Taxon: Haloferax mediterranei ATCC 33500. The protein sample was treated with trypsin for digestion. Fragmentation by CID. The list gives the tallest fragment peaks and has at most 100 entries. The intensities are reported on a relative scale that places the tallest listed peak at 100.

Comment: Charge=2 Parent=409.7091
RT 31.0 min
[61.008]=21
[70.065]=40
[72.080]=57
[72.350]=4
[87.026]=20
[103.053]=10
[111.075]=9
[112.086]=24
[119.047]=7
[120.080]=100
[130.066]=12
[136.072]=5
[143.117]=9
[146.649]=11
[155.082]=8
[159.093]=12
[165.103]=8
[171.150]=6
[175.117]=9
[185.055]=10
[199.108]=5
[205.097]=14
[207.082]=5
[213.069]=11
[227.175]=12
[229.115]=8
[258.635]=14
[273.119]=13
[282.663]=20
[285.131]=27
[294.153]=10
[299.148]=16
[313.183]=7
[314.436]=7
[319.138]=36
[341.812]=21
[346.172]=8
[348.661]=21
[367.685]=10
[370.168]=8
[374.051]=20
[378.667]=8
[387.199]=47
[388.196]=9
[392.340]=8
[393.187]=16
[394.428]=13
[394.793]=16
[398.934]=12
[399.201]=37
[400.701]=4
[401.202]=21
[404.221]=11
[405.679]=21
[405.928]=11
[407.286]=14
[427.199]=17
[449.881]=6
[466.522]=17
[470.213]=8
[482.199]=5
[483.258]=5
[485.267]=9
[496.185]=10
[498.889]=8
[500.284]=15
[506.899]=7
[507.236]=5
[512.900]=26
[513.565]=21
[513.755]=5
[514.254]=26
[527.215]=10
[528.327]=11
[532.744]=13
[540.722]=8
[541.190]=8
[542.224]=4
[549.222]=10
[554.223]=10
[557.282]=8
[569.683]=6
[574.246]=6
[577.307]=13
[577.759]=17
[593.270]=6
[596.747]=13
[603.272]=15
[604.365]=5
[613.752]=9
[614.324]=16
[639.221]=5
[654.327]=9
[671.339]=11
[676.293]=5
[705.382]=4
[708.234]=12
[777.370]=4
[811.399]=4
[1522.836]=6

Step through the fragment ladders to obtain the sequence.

The precursor at m/z 409.7091 with charge 2+ has a neutral mass of 817.404 Da.

y ions read from the C-terminal end; the starting point is water plus a proton (19.018):
y1 175.117: +156.099 = R
y3 387.199: +212.082 = possibly D + P (order not shown)
y4 500.284: +113.085 = L/I
y5 614.324: +114.040 = N
y6 671.339: +57.015 = G
Subtract the last y ion from the whole peptide (MH+): 147.07 = F

The b-ion series, read from the N-terminus, with a start of 1.007 (one proton):
b2 205.097: +204.090 = possibly F + G (order not shown)
b3 319.138: +114.041 = N

Reading, N- to C-terminus: FGNL{212.082}R (unresolved stretches are given as masses). Mass does not tell L from I, so L stands for either.

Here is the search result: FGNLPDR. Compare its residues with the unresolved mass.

212.082: PD, 212.080 by calculation
Its calculated mass is 817.408 Da, and the precursor gives 817.404.

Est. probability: 90%
Peak identities:
120.080 → imm F
387.199 → y3
70.065 → imm P
319.138 → b3
112.086 → imm R-NH3
401.202 → prec-NH3(2+)
299.148 → y5-NH3(2+)
614.324 → y5
500.284 → y4
205.097 → b2
273.119 → y2-NH3
671.339 → y6
654.327 → y6-NH3
175.117 → y1
370.168 → y3-NH3
483.258 → y4-NH3
400.701 → prec-H2O(2+)